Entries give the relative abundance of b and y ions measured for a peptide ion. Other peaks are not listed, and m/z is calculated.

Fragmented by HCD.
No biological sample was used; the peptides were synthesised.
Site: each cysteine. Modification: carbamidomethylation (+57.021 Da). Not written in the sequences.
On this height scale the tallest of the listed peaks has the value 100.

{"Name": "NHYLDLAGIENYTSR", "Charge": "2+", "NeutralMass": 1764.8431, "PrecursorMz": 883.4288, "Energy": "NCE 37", "ms2": [[175.12,9,"y1"],[252.11,100,"b2"],[262.15,4,"y2"],[363.20,3,"y3"],[414.21,2,"b7++"],[415.17,37,"b3"],[526.26,4,"y4"],[528.26,3,"b4"],[640.30,13,"y5"],[643.28,7,"b5"],[756.37,2,"b6"],[769.35,5,"y6"],[826.41,1,"y14++"],[827.40,1,"b7"],[882.43,3,"y7"],[884.43,2,"b8"],[939.45,18,"y8"],[1010.49,18,"y9"],[1123.57,23,"y10"],[1238.60,15,"y11"],[1240.60,2,"b11"],[1351.69,16,"y12"],[1514.75,12,"y13"]]}

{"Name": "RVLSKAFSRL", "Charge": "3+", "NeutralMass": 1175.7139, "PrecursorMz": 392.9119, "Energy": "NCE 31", "ms2": [[132.10,9,"y1"],[256.18,19,"b2"],[328.22,23,"b6++"],[369.26,33,"b3"],[375.24,39,"y3"],[456.29,55,"b4"],[522.30,90,"y4"],[523.32,22,"b9++"],[584.39,27,"b5"],[593.34,100,"y5"],[655.42,3,"b6"],[721.44,5,"y6"],[808.47,4,"y7"]]}

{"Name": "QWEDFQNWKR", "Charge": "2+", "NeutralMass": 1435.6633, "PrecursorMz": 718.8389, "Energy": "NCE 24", "ms2": [[175.12,39,"y1"],[303.21,11,"y2"],[315.15,30,"b2"],[439.74,31,"y6++"],[444.19,10,"b3"],[489.29,10,"y3"],[497.25,9,"y7++"],[559.21,6,"b4"],[561.77,19,"y8++"],[603.34,26,"y4"],[654.81,31,"y9++"],[731.39,28,"y5"],[878.46,60,"y6"],[993.49,46,"y7"],[1122.53,100,"y8"]]}

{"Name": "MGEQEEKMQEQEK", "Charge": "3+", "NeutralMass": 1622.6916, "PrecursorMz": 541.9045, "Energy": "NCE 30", "ms2": [[147.11,3,"y1"],[189.07,7,"b2"],[276.16,2,"y2"],[318.11,3,"b3"],[396.68,1,"y6++"],[404.21,2,"y3"],[446.17,1,"b4"],[460.73,2,"y7++"],[525.25,4,"y8++"],[533.26,4,"y4"],[575.21,1,"b5"],[589.77,5,"y9++"],[653.80,12,"y10++"],[661.32,4,"y5"],[704.26,1,"b6"],[718.32,11,"y11++"],[739.30,1,"b12++"],[746.83,100,"y12++"],[792.36,9,"y6"],[832.35,2,"b7"],[920.45,4,"y7"],[1049.49,4,"y8"],[1178.54,3,"y9"],[1306.59,1,"y10"]]}

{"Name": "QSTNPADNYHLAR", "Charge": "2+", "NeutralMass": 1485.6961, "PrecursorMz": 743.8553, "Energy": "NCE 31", "ms2": [[175.12,24,"y1"],[216.10,18,"b2"],[246.16,6,"y2"],[359.24,6,"y3"],[496.30,9,"y4"],[528.76,31,"y9++"],[585.79,8,"y10++"],[773.41,24,"y6"],[888.43,24,"y7"],[959.47,8,"y8"],[1056.52,100,"y9"],[1170.57,9,"y10"],[1271.61,17,"y11"]]}

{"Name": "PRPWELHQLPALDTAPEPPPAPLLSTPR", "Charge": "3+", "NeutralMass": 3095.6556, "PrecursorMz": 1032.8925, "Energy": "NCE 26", "ms2": [[175.12,1,"y1"],[254.16,4,"b2"],[272.17,1,"y2"],[373.22,1,"y3"],[392.24,1,"y7++"],[458.74,1,"b7++"],[460.25,2,"y4"],[476.28,2,"y9++"],[522.77,4,"b8++"],[524.81,12,"y10++"],[537.29,1,"b4"],[573.34,100,"y5"],[573.34,100,"y11++"],[579.31,7,"b9++"],[627.84,1,"b10++"],[663.36,6,"b11++"],[666.34,3,"b5"],[686.39,10,"y13++"],[719.90,6,"b12++"],[721.90,3,"y14++"],[777.41,12,"b13++"],[779.42,3,"b6"],[783.47,4,"y7"],[827.94,11,"b14++"],[863.46,48,"b15++"],[911.98,3,"b16++"],[916.48,3,"b7"],[951.56,7,"y9"],[970.53,4,"y19++"],[976.50,26,"b17++"],[1025.03,4,"b18++"],[1044.54,4,"b8"],[1048.61,11,"y10"],[1073.56,1,"b19++"],[1145.67,35,"y11"],[1157.60,14,"b21++"],[1157.62,14,"b9"],[1159.63,3,"y22++"],[1274.71,3,"y12"],[1371.76,41,"y13"],[1438.80,1,"b12"],[1442.80,2,"y14"],[1543.85,2,"y15"],[1553.82,1,"b13"],[1654.87,1,"b14"],[1658.87,1,"y16"],[1725.91,8,"b15"],[1952.00,3,"b17"]]}

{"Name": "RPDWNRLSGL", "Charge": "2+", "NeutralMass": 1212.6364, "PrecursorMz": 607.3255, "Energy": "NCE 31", "ms2": [[132.10,14,"y1"],[189.12,14,"y2"],[254.16,26,"b2"],[276.16,5,"y3"],[369.19,78,"b3"],[413.21,17,"b6++"],[513.27,7,"b8++"],[529.27,16,"y9++"],[541.78,12,"b9++"],[659.38,6,"y6"],[669.31,9,"b5"],[845.46,100,"y7"],[960.49,22,"y8"],[1057.54,45,"y9"]]}

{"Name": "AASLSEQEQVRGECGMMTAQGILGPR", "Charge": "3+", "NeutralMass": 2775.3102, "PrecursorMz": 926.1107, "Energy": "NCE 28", "ms2": [[143.08,39,"b2"],[230.11,100,"b3"],[272.17,20,"y2"],[329.19,79,"y3"],[343.20,16,"b4"],[430.23,15,"b5"],[442.28,27,"y4"],[522.29,10,"y10++"],[555.36,12,"y5"],[612.38,57,"y6"],[740.44,76,"y7"],[801.86,17,"b15++"],[811.48,80,"y8"],[867.42,93,"y16++"],[912.53,99,"y9"],[916.95,36,"y17++"],[944.43,13,"b9"],[980.98,36,"y18++"],[1043.57,67,"y10"],[1045.50,61,"y19++"],[1174.05,56,"y21++"],[1199.60,16,"b11"],[1217.57,95,"y22++"],[1231.63,30,"y12"],[1317.63,14,"y24++"]]}